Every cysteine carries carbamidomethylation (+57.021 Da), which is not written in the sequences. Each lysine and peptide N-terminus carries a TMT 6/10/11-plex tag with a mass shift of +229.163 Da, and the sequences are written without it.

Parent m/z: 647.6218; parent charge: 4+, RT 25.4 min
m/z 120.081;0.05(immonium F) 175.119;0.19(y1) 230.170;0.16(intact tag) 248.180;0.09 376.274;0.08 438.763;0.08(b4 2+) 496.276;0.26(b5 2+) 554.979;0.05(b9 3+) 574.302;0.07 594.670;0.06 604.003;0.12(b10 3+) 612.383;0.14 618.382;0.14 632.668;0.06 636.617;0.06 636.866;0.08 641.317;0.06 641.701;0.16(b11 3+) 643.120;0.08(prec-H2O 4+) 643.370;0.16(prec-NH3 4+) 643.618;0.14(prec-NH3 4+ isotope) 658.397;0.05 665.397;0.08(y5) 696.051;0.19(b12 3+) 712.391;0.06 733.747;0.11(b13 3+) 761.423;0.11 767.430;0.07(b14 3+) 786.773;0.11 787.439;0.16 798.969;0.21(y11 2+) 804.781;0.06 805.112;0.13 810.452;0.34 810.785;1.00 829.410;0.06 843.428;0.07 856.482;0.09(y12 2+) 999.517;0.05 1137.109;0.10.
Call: SSKDDAEKNFIYLTIR
Confidence in the match: 99%
PTMs: only the fixed ones
Elemental formula: C108[13C]12H194N25[15N]3O34
Calculated monoisotopic mass: 2586.4626 Da
Cleavages seen: 9 of 15
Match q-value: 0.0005
From protein: Putative Co-chaperone protein (CTHT_0005590, G0RY65)
Residues: 16-31
Organism: Chaetomium thermophilum
Observed mass: 2586.458 Da
Residues the ladder does not order: S1-D4, A6-N9

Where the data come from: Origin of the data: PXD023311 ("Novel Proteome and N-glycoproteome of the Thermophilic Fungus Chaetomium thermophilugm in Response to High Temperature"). Sample organism: Thermochaetoides thermophila. Sample conditions: strain: CGMCC 3.17990; material: mycelium; medium: CCM medium; time: 3 days growth; temperature: 30, 50 and 55 °C mixed in one TMT set; fraction: 13. Digestion was done with trypsin. Fragmentation: HCD; instrument: Q Exactive Plus.